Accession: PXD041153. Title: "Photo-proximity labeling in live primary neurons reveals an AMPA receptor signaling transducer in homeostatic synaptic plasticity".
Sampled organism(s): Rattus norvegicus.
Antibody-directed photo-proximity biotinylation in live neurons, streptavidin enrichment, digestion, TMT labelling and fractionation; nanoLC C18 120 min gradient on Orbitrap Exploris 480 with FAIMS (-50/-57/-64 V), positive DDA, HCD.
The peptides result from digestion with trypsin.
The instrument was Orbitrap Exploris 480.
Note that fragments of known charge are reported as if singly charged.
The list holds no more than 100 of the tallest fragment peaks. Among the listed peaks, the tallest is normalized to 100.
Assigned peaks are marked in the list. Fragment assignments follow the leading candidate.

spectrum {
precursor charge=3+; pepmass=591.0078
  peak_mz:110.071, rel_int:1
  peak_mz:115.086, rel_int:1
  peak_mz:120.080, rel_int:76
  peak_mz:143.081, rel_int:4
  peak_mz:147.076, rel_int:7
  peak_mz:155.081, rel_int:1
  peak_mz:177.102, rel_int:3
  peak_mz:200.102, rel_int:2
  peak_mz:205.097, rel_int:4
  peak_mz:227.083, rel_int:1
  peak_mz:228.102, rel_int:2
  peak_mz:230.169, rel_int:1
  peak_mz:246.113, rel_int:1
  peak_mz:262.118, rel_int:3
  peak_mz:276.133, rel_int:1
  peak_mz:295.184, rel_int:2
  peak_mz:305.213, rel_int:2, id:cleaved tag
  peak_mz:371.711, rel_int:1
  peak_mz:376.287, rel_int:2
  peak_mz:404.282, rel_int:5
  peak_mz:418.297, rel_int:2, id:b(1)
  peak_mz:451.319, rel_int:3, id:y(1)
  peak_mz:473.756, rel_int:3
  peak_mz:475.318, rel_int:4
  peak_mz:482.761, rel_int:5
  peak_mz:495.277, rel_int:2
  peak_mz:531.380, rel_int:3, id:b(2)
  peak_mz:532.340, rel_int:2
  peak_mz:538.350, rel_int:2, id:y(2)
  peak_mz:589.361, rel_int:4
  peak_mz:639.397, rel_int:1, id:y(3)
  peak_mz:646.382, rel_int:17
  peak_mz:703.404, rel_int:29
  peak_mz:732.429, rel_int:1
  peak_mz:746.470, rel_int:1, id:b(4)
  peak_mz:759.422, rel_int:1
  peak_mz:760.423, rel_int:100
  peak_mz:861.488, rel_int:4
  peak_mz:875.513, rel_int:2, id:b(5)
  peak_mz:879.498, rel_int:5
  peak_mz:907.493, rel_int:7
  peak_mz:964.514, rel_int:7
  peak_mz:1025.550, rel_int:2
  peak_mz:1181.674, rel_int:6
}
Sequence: (tmtpro)-LLSQEEQTSK(tmtpro), very likely
Mass error: -0.3 ppm
Intensity explained: 5%
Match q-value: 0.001
Protein: Ras/Rap GTPase-activating protein SynGAP (Syngap1, Q9QUH6)
Residues: 1223-1232
Taxon: Rattus norvegicus
Residues the ladder does not order: S3-Q4, E6-Q7